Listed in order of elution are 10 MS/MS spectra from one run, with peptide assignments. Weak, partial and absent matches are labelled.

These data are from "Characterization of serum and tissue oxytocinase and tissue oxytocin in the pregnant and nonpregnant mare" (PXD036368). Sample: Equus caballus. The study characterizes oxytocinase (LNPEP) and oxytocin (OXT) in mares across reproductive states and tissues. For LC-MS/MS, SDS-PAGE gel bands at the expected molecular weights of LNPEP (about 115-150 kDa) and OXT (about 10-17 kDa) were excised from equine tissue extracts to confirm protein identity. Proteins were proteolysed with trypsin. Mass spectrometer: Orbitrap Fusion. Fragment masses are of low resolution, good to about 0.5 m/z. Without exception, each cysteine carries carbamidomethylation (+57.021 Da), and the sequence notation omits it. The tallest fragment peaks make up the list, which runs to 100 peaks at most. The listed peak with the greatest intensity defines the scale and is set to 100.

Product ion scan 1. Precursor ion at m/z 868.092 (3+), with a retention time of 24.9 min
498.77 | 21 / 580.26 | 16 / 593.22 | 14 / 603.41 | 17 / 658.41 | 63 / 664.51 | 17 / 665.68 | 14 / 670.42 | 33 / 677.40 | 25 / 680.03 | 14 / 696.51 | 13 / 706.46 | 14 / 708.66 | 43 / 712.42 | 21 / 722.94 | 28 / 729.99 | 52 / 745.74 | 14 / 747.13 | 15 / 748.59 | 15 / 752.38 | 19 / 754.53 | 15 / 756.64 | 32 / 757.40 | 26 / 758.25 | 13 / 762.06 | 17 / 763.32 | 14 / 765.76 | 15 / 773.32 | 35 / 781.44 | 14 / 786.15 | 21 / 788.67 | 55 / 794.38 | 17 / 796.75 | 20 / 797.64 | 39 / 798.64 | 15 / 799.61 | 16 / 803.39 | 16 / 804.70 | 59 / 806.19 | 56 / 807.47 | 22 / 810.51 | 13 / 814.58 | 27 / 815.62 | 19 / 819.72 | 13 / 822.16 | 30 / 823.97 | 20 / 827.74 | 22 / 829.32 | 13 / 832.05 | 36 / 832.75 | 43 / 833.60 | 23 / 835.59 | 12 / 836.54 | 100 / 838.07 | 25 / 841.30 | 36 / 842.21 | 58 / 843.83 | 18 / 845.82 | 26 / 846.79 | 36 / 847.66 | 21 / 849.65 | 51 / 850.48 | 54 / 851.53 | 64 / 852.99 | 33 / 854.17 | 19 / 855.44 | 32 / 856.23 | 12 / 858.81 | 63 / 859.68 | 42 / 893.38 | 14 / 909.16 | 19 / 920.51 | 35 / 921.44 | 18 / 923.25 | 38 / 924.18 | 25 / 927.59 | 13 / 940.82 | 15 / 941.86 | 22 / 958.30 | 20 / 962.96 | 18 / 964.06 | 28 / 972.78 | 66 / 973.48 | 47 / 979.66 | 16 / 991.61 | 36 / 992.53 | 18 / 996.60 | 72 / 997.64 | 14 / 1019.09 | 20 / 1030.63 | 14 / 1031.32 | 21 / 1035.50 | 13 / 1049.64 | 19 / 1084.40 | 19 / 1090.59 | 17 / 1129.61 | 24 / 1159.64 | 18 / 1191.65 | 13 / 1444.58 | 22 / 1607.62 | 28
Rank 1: KTHIQDN(+0.98)HDGTYTVAYVPDLTGR
How sure: toss-up, 55%
Runners-up: KTHIQ(+0.98)DNHDGTYTVAYVPDLTGR (long shot, 15%); KTHIQDNHDGTYTVAYVPDLTGR with an M+1 precursor (long shot, 15%)
Matched peaks (top candidate): 658.41: y6 | 706.46: b12++ or b6-NH3 | 708.66: y19+++ | 756.64: b13++ or y14++ | 814.58: y15++ | 842.21: b15++ | 920.51: y8 | 921.44: y8 M+1 | 923.25: b16++ | 940.82: y17++ | 972.78: b17++ | 991.61: y9 | 992.53: y9 M+1 | 1090.59: y10 or b9 | 1129.61: b10-H2O | 1191.65: y11

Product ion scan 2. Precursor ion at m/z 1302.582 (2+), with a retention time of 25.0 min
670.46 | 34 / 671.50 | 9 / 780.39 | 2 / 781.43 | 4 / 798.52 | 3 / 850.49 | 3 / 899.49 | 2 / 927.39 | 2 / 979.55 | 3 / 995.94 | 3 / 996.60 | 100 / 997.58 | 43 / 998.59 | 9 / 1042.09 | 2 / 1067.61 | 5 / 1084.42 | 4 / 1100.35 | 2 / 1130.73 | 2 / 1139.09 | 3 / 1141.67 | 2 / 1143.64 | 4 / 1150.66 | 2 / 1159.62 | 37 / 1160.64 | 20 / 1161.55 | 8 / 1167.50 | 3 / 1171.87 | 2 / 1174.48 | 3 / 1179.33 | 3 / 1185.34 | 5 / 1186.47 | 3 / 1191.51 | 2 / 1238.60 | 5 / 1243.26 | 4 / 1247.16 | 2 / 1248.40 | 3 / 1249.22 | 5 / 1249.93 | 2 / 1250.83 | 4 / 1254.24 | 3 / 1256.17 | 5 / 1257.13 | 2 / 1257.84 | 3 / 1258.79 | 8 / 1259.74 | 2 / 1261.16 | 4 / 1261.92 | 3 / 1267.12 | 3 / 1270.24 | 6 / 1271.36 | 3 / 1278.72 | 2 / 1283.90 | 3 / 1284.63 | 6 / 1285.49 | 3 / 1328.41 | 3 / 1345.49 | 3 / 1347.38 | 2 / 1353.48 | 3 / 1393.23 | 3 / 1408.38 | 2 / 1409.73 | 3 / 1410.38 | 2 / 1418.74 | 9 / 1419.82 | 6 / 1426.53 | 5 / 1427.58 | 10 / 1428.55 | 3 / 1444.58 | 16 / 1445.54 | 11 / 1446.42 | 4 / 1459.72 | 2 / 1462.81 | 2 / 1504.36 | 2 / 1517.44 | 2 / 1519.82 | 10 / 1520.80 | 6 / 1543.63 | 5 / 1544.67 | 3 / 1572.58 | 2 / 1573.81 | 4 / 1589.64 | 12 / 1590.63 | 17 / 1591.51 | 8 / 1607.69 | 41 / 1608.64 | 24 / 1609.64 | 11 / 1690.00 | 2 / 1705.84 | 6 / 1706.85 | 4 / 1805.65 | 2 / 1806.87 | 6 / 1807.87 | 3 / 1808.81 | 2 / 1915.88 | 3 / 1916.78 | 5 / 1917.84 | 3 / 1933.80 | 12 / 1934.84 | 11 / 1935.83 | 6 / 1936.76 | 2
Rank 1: VFCNM(+15.99)ETGETCVYPTQPQVAQK with an M+1 precursor
How sure: near certain, 99%
Runners-up: none found
Cleavages seen: 10 of 21
Stretches of unproven order: V1-E6, G8-E9, P17-K22
Matched peaks: 670.46: y6 | 671.50: y6 M+1 | 781.43: y7-NH3 | 798.52: y7 | 899.49: y8 | 927.39: a8 | 979.55: y9-NH3 | 996.60: y9 | 997.58: y9 M+1 | 1084.42: b9 | 1141.67: y10-H2O | 1159.62: y10 | 1160.64: y10 M+1 | 1167.50: b10-H2O | 1258.79: y11 | 1259.74: y11 M+1 | 1328.41: b11-NH3 | 1345.49: b11 | 1418.74: y12 | 1419.82: y12 M+1 | 1426.53: b12-H2O | 1427.58: b12-NH3 | 1428.55: b12-NH3 M+1 | 1444.58: b12 | 1445.54: b12 M+1 | 1519.82: y13 | 1520.80: y13 M+1 | 1589.64: b13-H2O | 1590.63: b13-NH3 | 1591.51: b13-NH3 M+1 | 1607.69: b13 | 1608.64: b13 M+1 | 1705.84: y15 | 1706.85: y15 M+1 | 1805.65: b15 | 1806.87: y16 | 1807.87: y16 M+1 | 1915.88: b16-H2O | 1916.78: b16-NH3 | 1933.80: b16 | 1934.84: b16 M+1

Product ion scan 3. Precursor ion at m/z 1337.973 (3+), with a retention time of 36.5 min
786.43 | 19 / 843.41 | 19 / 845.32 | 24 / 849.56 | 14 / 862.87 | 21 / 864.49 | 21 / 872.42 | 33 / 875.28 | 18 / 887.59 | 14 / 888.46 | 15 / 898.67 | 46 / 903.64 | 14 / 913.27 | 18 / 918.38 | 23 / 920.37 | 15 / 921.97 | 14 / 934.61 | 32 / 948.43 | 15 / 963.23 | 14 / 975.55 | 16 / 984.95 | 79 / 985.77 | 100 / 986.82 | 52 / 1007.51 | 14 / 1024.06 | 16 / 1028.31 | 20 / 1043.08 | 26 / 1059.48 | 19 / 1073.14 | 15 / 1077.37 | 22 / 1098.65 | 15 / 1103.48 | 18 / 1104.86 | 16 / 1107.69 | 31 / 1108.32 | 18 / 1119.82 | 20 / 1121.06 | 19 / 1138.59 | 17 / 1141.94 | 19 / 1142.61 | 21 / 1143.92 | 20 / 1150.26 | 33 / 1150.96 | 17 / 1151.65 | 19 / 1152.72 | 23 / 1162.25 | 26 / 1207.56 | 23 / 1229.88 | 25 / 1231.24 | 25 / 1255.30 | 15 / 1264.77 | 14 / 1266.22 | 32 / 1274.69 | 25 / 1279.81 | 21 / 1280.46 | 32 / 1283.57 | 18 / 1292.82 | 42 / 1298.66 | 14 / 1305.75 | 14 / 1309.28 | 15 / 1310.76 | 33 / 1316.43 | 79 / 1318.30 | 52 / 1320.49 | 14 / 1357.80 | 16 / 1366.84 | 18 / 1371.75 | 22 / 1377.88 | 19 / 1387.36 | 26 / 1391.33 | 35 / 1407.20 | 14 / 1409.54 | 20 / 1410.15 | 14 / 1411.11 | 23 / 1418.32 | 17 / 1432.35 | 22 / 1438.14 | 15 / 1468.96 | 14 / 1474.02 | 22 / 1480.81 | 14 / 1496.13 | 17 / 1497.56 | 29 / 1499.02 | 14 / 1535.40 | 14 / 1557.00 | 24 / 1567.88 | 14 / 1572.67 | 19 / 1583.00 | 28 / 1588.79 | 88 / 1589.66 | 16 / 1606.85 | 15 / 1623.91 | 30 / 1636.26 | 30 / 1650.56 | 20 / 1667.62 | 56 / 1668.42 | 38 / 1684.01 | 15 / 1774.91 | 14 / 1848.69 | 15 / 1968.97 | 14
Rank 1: FTVDTISAGQGDLM(+15.99)VFVEDPEGNKEEAQ(+0.98)VTPANDKNK with an M+1 precursor
How sure: long shot, 30%
Runners-up: FTVDTISAGQGDLM(+15.99)VFVEDPEGNKEEAQVTPANDKNK with an M+2 precursor (long shot, 20%); FTVDTISAGQGDLM(+15.99)VFVEDPEGN(+0.98)KEEAQVTPANDKNK with an M+1 precursor (long shot, 15%); FTVDTISAGQGDLM(+15.99)VFVEDPEGNKEEAQVTPANDKN(+0.98)K with an M+1 precursor (long shot, 10%)
The 1 Da shift has two readings: isotope or deamidation.
Matched peaks (top candidate): 786.43: y7 | 872.42: y16++ | 887.59: y8 | 985.77: y18++ | 1043.08: y19++ | 1059.48: b11-H2O or y29+++ | 1107.69: y20++ | 1150.26: y32+++ | 1280.46: y23++ | 1298.66: y12-NH3 | 1305.75: b13 | 1410.15: y25++ | 1496.13: y27++ | 1572.67: y14 | 1588.79: y29++ | 1667.62: y31++ | 1774.91: y33++

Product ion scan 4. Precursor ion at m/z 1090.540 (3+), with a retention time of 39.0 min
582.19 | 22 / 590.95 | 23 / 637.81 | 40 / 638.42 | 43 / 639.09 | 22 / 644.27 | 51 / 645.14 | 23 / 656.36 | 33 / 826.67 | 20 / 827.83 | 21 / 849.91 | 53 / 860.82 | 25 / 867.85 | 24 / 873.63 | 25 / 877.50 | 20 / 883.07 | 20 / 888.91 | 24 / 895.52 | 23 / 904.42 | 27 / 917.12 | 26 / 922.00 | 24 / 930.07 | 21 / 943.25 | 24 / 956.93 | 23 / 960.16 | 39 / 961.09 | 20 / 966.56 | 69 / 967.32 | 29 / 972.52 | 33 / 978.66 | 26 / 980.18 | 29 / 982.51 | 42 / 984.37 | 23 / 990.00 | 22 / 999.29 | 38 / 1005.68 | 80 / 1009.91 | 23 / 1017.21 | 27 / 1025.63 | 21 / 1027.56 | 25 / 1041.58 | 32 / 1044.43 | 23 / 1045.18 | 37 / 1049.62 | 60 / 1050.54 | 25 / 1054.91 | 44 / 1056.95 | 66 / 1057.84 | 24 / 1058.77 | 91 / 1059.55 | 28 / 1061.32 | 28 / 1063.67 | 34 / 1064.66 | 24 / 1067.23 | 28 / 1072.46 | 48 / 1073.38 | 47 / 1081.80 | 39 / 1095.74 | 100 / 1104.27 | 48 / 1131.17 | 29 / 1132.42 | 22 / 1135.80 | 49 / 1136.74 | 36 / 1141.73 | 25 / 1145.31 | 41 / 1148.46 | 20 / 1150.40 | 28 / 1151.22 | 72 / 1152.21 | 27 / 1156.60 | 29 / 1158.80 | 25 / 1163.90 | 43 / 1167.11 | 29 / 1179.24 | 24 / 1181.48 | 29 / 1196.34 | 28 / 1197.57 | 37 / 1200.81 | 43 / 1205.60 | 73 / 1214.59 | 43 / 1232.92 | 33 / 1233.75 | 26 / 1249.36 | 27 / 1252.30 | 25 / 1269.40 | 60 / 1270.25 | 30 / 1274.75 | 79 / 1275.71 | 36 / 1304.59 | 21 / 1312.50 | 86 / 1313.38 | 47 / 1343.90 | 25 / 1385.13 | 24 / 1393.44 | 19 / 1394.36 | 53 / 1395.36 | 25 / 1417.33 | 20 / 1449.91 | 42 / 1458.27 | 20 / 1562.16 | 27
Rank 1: VGVVQYSHEGTFEAIQLDDERIN(+0.98)SLSSFK
How sure: toss-up, 45%
Runners-up: VGVVQYSHEGTFEAIQ(+0.98)LDDERINSLSSFK (long shot, 20%); VGVVQYSHEGTFEAIQLDDER(+0.98)INSLSSFK (long shot, 10%); VGVVQYSHEGTFEAIQLDDERINSLSSFK with an M+1 precursor (long shot, 10%)
Matched peaks (top candidate): 656.36: y17+++ | 873.63: b16++ | 930.07: b17++ or y24+++ | 978.66: b18-H2O++ | 999.29: b9 | 1005.68: y26+++ | 1045.18: b19++ | 1056.95: y18++ | 1181.48: y10 | 1200.81: y21++ | 1269.40: y22++ | 1304.59: b12 | 1312.50: y23++ | 1394.36: y24++ | 1458.27: y25++ | 1562.16: b28++

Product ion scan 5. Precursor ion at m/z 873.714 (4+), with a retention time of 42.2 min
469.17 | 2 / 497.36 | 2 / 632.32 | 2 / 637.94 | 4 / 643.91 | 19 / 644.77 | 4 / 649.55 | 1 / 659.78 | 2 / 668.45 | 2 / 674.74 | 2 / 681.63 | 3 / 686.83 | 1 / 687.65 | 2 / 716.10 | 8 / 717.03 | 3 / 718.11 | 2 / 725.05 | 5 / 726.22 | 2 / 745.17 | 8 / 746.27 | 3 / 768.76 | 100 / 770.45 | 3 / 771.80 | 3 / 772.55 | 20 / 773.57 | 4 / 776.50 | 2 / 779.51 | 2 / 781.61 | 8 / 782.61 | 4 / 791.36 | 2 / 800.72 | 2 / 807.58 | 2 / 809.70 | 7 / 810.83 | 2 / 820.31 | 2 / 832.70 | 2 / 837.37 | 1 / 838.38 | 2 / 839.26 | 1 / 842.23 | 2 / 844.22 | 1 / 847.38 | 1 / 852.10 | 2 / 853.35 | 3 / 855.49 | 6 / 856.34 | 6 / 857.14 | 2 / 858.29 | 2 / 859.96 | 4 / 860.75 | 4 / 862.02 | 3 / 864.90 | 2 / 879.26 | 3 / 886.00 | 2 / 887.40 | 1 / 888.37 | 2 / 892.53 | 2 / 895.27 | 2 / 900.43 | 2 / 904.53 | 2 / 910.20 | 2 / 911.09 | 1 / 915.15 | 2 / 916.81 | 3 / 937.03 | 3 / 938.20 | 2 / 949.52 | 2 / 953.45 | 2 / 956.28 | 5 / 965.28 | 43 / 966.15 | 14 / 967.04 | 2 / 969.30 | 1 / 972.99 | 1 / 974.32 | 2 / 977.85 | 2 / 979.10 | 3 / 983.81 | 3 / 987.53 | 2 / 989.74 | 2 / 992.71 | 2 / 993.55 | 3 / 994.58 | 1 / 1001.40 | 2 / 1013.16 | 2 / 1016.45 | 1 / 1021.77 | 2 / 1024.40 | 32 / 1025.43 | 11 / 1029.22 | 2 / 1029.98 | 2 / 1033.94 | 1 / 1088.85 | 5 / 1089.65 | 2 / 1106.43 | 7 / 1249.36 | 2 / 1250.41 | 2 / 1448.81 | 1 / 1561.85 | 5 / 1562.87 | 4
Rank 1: LIDEVIEDTRYTLPLTEGKPNVTM(+15.99)LDTQIR with an M+2 precursor
How sure: near certain, 98%
Runners-up: none found
Cleavages seen: 6 of 29
Stretches of unproven order: L1-T12, P14-L15, E17-V22, T23-L25, D26-R30
Matched peaks: 497.36: y8++ | 632.32: y5 | 643.91: y17+++ | 716.10: b12-H2O++ or y12++ | 725.05: b12++ | 772.55: b13-H2O++ | 781.61: b13++ | 859.96: y15++ | 937.03: b16++ | 965.28: y17++ | 993.55: y8 | 994.58: y8 M+1 | 1561.85: b13 | 1562.87: b13 M+1

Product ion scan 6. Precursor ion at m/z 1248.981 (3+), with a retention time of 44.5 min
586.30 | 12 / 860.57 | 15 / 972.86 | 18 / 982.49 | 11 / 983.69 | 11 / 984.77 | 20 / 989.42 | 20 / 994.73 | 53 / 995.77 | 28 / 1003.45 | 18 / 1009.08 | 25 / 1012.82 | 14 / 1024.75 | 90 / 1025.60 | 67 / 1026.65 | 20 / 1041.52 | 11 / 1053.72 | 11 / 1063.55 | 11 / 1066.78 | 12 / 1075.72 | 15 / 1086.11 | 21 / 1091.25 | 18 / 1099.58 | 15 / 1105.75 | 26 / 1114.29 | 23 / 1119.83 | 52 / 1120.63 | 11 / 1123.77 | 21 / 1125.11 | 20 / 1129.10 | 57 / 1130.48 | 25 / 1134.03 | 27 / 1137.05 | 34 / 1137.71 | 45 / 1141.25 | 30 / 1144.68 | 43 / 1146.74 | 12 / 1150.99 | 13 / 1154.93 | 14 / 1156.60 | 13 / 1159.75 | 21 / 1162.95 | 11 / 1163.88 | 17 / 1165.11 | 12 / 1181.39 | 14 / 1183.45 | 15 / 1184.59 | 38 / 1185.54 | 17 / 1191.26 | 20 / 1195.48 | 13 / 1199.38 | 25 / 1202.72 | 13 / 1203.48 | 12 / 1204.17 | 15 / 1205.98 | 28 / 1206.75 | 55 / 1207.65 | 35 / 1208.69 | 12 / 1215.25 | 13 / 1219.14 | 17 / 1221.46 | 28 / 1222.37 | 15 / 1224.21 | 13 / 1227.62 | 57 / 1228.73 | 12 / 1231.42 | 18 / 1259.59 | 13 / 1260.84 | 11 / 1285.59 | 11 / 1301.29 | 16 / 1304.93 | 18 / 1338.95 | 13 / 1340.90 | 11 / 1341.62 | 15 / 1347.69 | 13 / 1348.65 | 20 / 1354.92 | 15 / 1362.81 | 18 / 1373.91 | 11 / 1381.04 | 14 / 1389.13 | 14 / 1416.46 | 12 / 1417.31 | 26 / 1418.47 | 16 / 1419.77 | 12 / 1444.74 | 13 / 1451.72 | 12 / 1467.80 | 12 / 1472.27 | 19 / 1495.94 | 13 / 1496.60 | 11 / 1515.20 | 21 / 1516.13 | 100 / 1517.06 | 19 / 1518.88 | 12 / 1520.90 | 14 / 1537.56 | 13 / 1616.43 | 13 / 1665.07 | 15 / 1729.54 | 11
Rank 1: ELATLQQQSPEHSLTHPELSVAVEM(+15.99)LSSVALIN(+0.98)R
How sure: long shot, 30%
Runners-up: ELATLQQQSPEHSLTHPELSVAVEM(+15.99)LSSVALINR with an M+1 precursor (long shot, 10%)
The 1 Da shift has two readings: isotope or deamidation.
Matched peaks (top candidate): 860.57: y8 | 1041.52: y19++ | 1114.29: b20++ | 1144.68: y31+++ | 1163.88: b21++ | 1199.38: b22++ | 1260.84: y23++ | 1348.65: y12 | 1362.81: b12 | 1373.91: y25++ | 1417.31: y26++ | 1419.77: y13 | 1518.88: y14

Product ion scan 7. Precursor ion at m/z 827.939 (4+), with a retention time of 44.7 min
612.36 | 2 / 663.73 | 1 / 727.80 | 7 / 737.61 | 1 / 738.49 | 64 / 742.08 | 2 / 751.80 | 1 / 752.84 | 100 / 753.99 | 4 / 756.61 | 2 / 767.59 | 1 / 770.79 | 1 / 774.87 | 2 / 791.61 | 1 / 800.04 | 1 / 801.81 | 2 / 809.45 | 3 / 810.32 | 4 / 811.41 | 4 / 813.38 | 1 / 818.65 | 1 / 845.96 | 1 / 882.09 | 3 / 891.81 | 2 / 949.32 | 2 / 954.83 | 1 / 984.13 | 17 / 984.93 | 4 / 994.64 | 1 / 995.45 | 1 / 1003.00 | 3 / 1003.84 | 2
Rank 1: unidentified

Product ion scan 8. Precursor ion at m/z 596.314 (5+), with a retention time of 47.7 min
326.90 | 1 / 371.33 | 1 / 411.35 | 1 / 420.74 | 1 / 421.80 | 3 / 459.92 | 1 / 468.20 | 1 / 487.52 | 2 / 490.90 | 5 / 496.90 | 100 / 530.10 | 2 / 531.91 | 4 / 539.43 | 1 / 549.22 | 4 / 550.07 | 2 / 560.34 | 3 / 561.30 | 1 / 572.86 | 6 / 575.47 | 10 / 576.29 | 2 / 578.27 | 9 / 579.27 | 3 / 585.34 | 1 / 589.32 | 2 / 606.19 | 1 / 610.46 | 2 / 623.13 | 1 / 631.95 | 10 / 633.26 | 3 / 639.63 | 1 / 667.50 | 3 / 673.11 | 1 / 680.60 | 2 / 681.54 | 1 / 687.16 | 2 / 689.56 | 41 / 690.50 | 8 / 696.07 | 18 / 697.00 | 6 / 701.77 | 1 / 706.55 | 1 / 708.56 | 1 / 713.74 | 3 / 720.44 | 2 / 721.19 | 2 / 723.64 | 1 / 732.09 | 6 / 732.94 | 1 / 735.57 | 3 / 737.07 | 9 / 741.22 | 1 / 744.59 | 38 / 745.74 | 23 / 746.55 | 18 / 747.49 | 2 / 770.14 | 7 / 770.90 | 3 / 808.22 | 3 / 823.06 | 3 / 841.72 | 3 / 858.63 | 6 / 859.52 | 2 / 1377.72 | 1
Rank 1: VGDALTLAVGHLDDLPGALSNLS(+27.99)DLHAHK
How sure: toss-up, 50%
Runners-up: VGDALTLAVGHLDDLPGALS(+27.99)NLSDLHAHK (long shot, 25%)
The peaks do not settle the modification site.
Matched peaks (top candidate): 496.90: y14+++ | 531.91: y9++ | 572.86: y16+++ | 575.47: y10++ | 631.95: b13++ or y11++ | 667.50: y12++ | 680.60: b14-H2O++ | 689.56: b14++ | 696.07: y13++ | 735.57: y14-H2O++ | 737.07: b15-H2O++ | 744.59: y14++ | 770.14: y22+++ | 823.06: b17++ | 841.72: y24+++

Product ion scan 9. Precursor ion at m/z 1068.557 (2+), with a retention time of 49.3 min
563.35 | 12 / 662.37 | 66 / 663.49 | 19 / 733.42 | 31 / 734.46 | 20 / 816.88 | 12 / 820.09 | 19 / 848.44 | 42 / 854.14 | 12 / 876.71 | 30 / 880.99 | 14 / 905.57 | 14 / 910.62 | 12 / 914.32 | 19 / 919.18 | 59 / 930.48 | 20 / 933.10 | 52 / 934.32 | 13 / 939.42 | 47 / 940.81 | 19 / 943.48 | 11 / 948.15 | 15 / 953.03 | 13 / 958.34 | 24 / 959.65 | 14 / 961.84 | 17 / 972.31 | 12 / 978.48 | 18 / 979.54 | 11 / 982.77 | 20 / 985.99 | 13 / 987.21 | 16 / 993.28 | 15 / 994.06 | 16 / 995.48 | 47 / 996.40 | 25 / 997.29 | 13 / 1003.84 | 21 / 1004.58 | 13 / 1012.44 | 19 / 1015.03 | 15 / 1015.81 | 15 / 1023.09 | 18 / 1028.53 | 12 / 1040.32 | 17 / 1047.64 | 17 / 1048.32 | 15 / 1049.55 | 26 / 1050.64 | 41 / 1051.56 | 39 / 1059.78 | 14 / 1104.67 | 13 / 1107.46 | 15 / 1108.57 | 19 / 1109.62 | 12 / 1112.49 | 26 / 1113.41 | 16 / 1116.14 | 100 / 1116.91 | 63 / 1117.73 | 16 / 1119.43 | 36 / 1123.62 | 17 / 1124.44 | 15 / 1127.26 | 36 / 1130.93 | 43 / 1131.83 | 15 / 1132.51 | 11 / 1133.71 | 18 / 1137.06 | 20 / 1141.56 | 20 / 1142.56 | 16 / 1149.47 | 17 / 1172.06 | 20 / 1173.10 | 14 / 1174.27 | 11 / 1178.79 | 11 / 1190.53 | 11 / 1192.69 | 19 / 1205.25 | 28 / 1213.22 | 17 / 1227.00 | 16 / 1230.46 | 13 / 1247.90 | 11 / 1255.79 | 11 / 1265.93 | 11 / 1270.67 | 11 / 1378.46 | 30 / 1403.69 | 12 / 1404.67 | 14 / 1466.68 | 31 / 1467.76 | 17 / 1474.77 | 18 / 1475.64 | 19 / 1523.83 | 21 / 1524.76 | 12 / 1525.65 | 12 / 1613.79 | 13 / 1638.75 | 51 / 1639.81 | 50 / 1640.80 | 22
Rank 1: ATVLINGPN(+0.98)FIFDAPQVYR
How sure: toss-up, 50%
Runners-up: ATVLIN(+0.98)GPNFIFDAPQVYR (toss-up, 40%)
The peaks do not settle the modification site.
Matched peaks (top candidate): 662.37: y5 | 663.49: y5 M+1 | 733.42: y6 | 820.09: y14++ | 848.44: y7 | 933.10: y16++ | 978.48: y8-NH3 | 979.54: y8-NH3 M+1 | 982.77: y17++ | 995.48: y8 | 996.40: y8 M+1 | 1028.53: b10 | 1059.78: p-H2O++ | 1108.57: y9 | 1109.62: y9 M+1 | 1123.62: b11-H2O | 1124.44: b11-H2O M+1 | 1141.56: b11 | 1142.56: b11 M+1 | 1255.79: y10 | 1270.67: b12-H2O | 1403.69: b13 | 1467.76: y12 | 1474.77: b14 | 1475.64: b14 M+1 | 1524.76: y13 | 1525.65: y13 M+1 | 1638.75: y14 | 1639.81: y14 M+1

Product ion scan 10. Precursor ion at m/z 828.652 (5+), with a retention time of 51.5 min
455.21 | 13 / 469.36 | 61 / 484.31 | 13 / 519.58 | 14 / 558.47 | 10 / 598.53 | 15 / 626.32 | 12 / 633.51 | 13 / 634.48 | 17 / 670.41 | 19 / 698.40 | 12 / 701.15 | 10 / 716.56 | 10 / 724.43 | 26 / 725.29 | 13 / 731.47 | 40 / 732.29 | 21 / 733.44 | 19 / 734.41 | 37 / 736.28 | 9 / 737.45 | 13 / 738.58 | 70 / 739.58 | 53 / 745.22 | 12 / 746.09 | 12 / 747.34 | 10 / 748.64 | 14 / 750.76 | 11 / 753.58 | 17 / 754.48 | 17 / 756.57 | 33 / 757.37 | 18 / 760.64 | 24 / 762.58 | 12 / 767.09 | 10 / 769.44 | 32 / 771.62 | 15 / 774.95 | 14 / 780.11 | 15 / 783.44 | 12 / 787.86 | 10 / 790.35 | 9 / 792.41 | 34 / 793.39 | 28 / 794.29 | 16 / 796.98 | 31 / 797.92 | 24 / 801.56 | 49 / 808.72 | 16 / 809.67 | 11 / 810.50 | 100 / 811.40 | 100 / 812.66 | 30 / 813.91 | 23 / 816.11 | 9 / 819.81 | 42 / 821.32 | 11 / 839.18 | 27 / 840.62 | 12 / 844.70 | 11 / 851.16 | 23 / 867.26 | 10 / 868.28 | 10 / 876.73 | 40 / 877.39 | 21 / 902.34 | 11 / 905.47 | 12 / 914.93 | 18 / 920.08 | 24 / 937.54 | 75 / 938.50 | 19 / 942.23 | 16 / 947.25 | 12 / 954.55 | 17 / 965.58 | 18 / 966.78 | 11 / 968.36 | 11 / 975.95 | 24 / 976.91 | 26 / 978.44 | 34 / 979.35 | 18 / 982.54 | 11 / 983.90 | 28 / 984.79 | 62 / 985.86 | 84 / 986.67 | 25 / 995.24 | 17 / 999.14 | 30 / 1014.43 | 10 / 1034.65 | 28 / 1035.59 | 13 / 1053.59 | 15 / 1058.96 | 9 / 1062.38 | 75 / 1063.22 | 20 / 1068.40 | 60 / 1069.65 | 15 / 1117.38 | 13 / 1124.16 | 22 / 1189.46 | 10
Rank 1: LRVDPVNFKLLSHCLLSTLAVHLPNDFTPAVHASLDK with an M+1 precursor
How sure: near certain, 98%
Runners-up: none found
Cleavages seen: 8 of 36
Stretches of unproven order: L1-D4, P5-K9, L10-L16, S17-V21, H22-L23, P24-T28, P29-A30, H32-K37
Matched peaks: 469.36: y9++ | 484.31: b4 | 670.41: y6 | 756.57: y14++ | 769.44: y7 | 840.62: y8 or b14++ | 876.73: b23+++ | 937.54: y9 | 938.50: y9 M+1 | 1069.65: b9 | 1117.38: y21++ | 1189.46: b21++